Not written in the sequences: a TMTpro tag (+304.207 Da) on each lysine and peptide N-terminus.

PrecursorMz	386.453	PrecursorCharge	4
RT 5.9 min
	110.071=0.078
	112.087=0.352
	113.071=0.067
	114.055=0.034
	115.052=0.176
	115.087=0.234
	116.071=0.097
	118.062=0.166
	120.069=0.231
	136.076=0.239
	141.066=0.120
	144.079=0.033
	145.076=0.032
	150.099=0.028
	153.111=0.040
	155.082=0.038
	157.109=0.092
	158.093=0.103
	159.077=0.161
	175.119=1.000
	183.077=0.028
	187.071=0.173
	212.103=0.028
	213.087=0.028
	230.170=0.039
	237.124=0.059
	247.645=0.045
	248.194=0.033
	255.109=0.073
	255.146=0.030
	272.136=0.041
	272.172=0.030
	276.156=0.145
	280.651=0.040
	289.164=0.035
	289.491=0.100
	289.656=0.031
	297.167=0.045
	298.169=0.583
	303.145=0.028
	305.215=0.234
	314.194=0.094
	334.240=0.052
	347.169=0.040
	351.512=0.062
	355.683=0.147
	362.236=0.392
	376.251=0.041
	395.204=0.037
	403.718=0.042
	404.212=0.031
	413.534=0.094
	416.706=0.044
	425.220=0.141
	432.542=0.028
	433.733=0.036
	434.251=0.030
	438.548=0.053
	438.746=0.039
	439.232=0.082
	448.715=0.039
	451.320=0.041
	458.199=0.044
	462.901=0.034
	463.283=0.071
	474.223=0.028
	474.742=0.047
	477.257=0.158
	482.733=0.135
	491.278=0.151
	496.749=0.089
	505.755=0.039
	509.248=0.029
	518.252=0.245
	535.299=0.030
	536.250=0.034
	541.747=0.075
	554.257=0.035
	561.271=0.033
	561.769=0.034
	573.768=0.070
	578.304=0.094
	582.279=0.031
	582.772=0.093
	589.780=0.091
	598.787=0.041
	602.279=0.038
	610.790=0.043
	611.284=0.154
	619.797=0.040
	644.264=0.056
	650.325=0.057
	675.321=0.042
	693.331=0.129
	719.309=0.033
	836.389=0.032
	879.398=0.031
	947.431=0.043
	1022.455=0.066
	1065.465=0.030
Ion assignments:
* 175.119 = y1 +R
* 247.645 = y3++ +YR
* 298.169 = y4++ +T
* 355.683 = y5++ +D
* 433.733 = y6++ +R
* 289.491 = y6+++
* 351.512 = y8+++ +AD
* 362.236 = b1 +G
* 491.278 = b2 +E
* 474.742 = b6++
* 157.109 = y1-H2O
* 158.093 = y1-NH3
* 314.194 = y2-NH3
* 477.257 = y3-NH3
* 578.304 = y4-NH3
* 289.164 = y4-H2O++
* 289.656 = y4-NH3++
* 693.331 = y5-NH3
* 347.169 = y5-NH3++
* 425.220 = y6-NH3++
* 482.733 = y7-NH3++
* 518.252 = y8-NH3++
* 582.279 = y9-H2O++
* 582.772 = y9-NH3++
* 334.240 = a1
* 463.283 = a2
* 159.077 = int(AD-CO)
* 187.071 = int(AD)
* 272.136 = int(DR)
* 458.199 = int(ADRD)
* 536.250 = int(RDTY)
* 112.087 = immonium R-NH3
* 136.076 = immonium Y
* 305.215 = whole tag
Plausible peptides:
#1 GEADRDTYRR, near certain
Modifications: only the fixed ones; Formula: C57[13C]7H104N20[15N]2O22; Matched intensity: 58%; Backbone bonds with an ion: 7 of 9; From protein: Small ribosomal subunit protein eS10 (RPS10, P46783); Position in protein: 120-129; Measured neutral mass: 1541.783 Da

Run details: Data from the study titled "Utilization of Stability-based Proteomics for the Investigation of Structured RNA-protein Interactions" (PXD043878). Material from Homo sapiens was analysed. Sample details: strain: LNCaP; material: nuclear lysate. Proteolysis was carried out with trypsin. Peptides were fragmented with HCD and the spectra were recorded on Orbitrap Exploris 480.